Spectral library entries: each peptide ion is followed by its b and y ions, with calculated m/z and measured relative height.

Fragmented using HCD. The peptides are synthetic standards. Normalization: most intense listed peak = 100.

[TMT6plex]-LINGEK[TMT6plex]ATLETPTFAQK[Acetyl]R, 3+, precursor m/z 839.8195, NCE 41
175.1190 61 y1
343.2543 100 b1
345.2245 8 y2
456.3383 32 b2
544.3202 10 y4
557.3552 19 b6++
570.3813 20 b3
592.8738 16 b7++
643.3976 18 b8++
691.3886 16 y5
699.9397 14 b9++
756.4453 19 b5
764.4610 46 b10++
792.4363 8 y6
814.9848 13 b11++
889.4890 43 y7
914.0350 9 b13++
990.5367 30 y8
1031.5602 8 y16++
1119.5793 15 y9
1232.6633 9 y10
1333.7111 11 y11
1404.7482 11 y12

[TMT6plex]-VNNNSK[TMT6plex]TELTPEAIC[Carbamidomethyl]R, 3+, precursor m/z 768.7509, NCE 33
175.1190 84 y1
329.2386 65 b1
335.1496 16 y2
373.1867 5 y6++
443.2816 19 b2
448.2337 7 y3
519.2708 72 y4
557.3245 14 b3
558.3323 53 b6++
608.8561 26 b7++
648.3134 5 y5
671.3674 14 b4
673.3774 84 b8++
729.9195 58 b9++
745.3661 72 y6
773.9266 7 y11++
780.4433 100 b10++
817.4427 12 y12++
846.4138 23 y7
874.4641 5 y13++
893.4910 37 b12++
929.0095 21 b13++
931.4856 7 y14++
959.4979 21 y8
985.5516 9 b14++
988.5071 26 y15++
1065.5669 21 b15++
1088.5405 9 y9
1189.5881 12 y10

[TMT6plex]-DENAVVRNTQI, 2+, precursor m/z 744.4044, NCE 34
260.1605 7 y2
345.1971 67 b1
361.2082 4 y3
474.2397 35 b2
475.2511 6 y4
507.2825 41 b7++
507.7882 13 y9++
564.3040 19 b8++
588.2827 33 b3
614.8278 19 b9++
631.3522 24 y5
659.3198 63 b4
678.8571 56 b10++
758.3882 100 b5
829.4890 13 y7
857.4566 44 b6
900.5261 13 y8
1013.5577 4 b7
1014.5691 28 y9
1143.6117 39 y10

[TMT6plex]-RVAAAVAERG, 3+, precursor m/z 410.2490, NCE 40
193.6393 48 b1++
232.1404 73 y2
243.1735 3 b2++
278.6920 9 b3++
314.2106 16 b4++
349.7292 69 b5++
361.1830 18 y3
386.2713 12 b1
399.2634 65 b6++
432.2201 100 y4
434.7820 35 b7++
499.3032 19 b8++
531.2885 60 y5
556.3768 6 b3
602.3256 46 y6
627.4139 12 b4
673.3628 29 y7
698.4510 35 b5
744.3999 23 y8
797.5195 11 b6
843.4683 15 y9

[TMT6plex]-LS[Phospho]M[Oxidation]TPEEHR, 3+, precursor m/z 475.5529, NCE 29
156.5926 3 y2++
175.1190 13 y1
221.1139 2 y3++
312.1779 19 y2
334.1616 100 y5++
343.2543 4 b1
384.6854 5 y6++
441.2205 21 y3
510.2526 2 b2
570.2631 25 y4
657.2880 4 b3
667.3158 99 y5
758.3357 4 b4
768.3635 3 y6